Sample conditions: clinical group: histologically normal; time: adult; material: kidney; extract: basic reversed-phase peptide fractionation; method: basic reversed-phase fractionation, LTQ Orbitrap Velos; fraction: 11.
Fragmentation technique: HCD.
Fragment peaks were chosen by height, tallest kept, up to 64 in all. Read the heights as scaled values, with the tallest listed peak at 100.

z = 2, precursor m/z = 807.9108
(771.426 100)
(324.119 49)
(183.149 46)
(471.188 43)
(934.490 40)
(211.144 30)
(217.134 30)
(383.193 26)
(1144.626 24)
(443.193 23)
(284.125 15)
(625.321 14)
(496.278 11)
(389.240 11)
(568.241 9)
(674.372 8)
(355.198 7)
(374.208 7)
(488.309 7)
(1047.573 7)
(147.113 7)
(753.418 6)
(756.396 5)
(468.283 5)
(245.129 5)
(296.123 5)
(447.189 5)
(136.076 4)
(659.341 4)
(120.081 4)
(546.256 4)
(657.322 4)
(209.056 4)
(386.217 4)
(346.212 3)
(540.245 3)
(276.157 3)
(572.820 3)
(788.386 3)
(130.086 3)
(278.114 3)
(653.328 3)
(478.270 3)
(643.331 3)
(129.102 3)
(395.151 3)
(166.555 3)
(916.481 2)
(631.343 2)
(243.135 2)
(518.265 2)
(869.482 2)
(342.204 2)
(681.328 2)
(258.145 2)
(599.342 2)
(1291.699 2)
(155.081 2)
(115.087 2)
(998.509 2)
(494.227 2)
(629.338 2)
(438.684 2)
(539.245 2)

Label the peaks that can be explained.
- y1 +K, 147.113
- y2 +E, 276.157
- y3 +L, 389.240
- y4 +V, 488.309
- y6 +GE, 674.372
- y7 +P, 771.426
- y7++, 386.217
- y8 +Y, 934.490
- y9 +L, 1047.573
- y10 +P, 1144.626
- y10++, 572.820
- y11 +F, 1291.699
- b3 +[Gln->pyro-Glu]-QDP, 324.119
- b4 +F, 471.188
- b5 +P, 568.241
- b6 +L, 681.328
- y1-H2O, 129.102
- y1-NH3, 130.086
- y2-H2O, 258.145
- y5-H2O, 599.342
- y7-H2O, 753.418
- y8-H2O, 916.481
- b2-H2O, 209.056
- a3, 296.123
- a4, 443.193
- a5, 540.245
- a6, 653.328
- int PG, 155.081
- int PL-CO, 183.149
- int PL, 211.144
- int PF-CO, 217.134
- int LE, 243.135
- int PF, 245.129
- int PGE, 284.125
- int EVL, 342.204
- int PLY, 374.208
- int PGEV, 383.193
- int YPGE, 447.189
- int PGEVL, 496.278
- int PGEVLE, 625.321
- int PLYPGE, 657.322
- F immonium, 120.081
- Y immonium, 136.076

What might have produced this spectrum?
[Gln->pyro-Glu]-QDPFPLYPGEVLEK (confidence 0.99)

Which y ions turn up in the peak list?
y1, y2, y3, y4, y6, y7, y8, y9, y10 and y11.

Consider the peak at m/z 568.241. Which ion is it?
mz=568.241; ion=b5; description=the first 5 residues (QDPFP), charge 1+